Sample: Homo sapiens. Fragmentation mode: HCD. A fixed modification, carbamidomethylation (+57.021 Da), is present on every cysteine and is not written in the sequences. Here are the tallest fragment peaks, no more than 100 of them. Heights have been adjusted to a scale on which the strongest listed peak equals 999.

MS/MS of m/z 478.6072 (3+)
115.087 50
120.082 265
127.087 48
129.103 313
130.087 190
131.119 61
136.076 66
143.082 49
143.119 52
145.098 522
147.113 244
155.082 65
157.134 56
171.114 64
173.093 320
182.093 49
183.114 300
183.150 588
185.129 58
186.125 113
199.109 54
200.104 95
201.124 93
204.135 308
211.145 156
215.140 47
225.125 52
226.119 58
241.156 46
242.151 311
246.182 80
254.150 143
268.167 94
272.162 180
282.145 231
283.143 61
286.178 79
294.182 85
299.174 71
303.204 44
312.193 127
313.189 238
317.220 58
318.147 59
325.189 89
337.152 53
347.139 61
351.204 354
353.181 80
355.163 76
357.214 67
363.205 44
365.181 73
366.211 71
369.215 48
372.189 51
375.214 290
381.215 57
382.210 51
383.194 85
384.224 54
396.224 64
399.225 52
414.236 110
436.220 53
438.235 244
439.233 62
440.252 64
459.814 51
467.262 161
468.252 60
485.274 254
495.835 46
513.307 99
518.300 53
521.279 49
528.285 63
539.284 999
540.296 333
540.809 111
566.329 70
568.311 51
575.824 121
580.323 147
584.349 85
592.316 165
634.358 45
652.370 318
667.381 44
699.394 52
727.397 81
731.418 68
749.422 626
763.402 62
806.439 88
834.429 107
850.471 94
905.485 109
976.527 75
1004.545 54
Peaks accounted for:
mz,ion
120.082,immonium F
129.103,y1-H2O+
130.087,y1-NH3+
143.119,AV-CO internal
145.098,a2+
147.113,y1+
155.082,b2-H2O+
157.134,AL-CO internal
171.114,AV internal
173.093,b2+
183.114,VT-H2O internal
183.150,PI-CO internal
185.129,AL internal
186.125,y2-H2O+
199.109,TP internal
200.104,QA internal
201.124,VT internal
204.135,y2+
211.145,PI internal
215.140,IT internal
242.151,LQ internal
254.150,AVT-H2O internal
268.167,b3-H2O+
272.162,AVT internal
286.178,b3+
294.182,TPI-H2O internal
299.174,QAV internal
312.193,TPI internal
313.189,ALQ internal
351.204,y3+
366.211,y7-H2O++
369.215,AVTP internal
375.214,y7++
384.224,ALQA internal
396.224,b4-H2O+
399.225,PITS internal
414.236,b4+
438.235,y4+
467.262,b5-H2O+
468.252,b5-NH3+
485.274,b5+
521.279,y5-H2O+
539.284,y5+
566.329,b6-H2O+
584.349,b6+
634.358,y6-H2O+
652.370,y6+
667.381,b7-H2O+
731.418,y7-H2O+
749.422,y7+
850.471,y8+
Candidate: TALQAVTPITSFGK
Estimated confidence: very strong, 99%
Elemental formula: C65H108N16O20 | Mass error: +5.0 ppm | Bonds covered: 12 of 13 | Source protein: DCC-interacting protein 13-beta (APPL2, Q8NEU8) | Protein positions: 393-406 | Organism: Homo sapiens | Measured neutral mass: 1432.800 Da | Order not fixed by the main ion series: T1-A2